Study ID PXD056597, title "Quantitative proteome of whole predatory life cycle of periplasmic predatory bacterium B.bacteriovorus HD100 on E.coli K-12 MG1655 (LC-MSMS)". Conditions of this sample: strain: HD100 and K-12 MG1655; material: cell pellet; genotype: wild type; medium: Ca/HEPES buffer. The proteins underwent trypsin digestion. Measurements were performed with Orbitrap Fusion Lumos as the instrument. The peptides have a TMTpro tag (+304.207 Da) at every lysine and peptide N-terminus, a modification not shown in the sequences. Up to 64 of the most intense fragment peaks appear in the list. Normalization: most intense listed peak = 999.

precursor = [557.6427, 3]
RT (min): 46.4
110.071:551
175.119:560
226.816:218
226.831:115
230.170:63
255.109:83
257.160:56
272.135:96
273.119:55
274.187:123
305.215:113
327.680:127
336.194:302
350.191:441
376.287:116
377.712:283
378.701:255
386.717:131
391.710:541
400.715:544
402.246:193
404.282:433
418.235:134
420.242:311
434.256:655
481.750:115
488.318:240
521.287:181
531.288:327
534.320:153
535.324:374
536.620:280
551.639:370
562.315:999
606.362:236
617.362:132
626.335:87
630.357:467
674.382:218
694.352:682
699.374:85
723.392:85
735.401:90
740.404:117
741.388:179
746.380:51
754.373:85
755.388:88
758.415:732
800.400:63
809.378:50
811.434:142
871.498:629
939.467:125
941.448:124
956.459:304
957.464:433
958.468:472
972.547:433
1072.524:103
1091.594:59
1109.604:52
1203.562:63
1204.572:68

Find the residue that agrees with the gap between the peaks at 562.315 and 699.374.
The gap equals 137.059 and corresponds to histidine (H), which has a residue mass of 137.059.

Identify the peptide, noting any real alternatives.
EQHTLQVELNR (0.99)

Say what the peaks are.
175.119 (y1+ +R); 402.246 (y3+ +LN); 531.288 (y4+ +E); 630.357 (y5+ +V); 758.415 (y6+ +Q); 871.498 (y7+ +L); 972.547 (y8+ +T); 1109.604 (y9+ +H); 434.256 (b1+ +E); 562.315 (b2+ +Q); 699.374 (b3+ +H); 350.191 (b3++); 400.715 (b4++ +T); 521.287 (b6++ +LQ); 272.135 (y2-NH3+); 740.404 (y6-H2O+); 741.388 (y6-NH3+); 1091.594 (y9-H2O+); 391.710 (b4-H2O++); 626.335 (b8-H2O++); 534.320 (a2+); 551.639 (parent-H2O+++); 110.071 (immonium H); 305.215 (cleaved tag)

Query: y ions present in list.
y1, y3, y4, y5, y6, y7, y8 and y9.